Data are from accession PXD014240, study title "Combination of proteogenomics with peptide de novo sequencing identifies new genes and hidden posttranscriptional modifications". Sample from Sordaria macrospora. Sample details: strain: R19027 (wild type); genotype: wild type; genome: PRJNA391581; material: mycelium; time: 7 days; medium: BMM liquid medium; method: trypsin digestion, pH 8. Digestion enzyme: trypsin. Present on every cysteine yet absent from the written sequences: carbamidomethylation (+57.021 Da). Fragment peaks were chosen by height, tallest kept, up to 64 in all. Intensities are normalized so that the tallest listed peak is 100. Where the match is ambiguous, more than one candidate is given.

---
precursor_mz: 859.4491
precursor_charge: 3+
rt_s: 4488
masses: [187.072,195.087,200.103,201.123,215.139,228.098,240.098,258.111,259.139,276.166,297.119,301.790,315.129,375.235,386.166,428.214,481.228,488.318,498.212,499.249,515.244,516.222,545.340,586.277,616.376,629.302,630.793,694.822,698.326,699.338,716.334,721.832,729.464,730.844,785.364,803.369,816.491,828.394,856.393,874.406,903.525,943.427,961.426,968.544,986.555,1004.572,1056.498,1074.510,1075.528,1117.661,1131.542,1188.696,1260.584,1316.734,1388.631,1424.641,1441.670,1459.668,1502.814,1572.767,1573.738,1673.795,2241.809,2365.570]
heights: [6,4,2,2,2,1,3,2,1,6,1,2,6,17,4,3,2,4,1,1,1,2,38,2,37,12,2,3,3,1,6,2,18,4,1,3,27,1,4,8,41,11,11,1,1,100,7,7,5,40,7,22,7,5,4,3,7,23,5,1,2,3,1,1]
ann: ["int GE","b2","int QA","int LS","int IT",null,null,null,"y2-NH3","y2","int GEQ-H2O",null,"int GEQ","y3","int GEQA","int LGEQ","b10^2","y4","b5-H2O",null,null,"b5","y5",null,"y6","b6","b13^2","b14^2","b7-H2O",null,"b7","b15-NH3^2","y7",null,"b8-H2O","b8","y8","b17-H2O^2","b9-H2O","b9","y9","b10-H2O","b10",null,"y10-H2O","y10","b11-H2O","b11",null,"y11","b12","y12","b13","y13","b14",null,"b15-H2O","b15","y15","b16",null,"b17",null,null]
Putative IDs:
- GHGTYLSSASLGEQAITSSLAGIVTR (confident, 99%)
Elemental formula: C110H182N32O39
Theoretical neutral mass: 2575.3242 Da
Precursor mass error: +0.5 ppm
Share of listed intensity explained: 94%
Cleavages seen: 21 of 25
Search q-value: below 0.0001
Observed mass: 2575.325 Da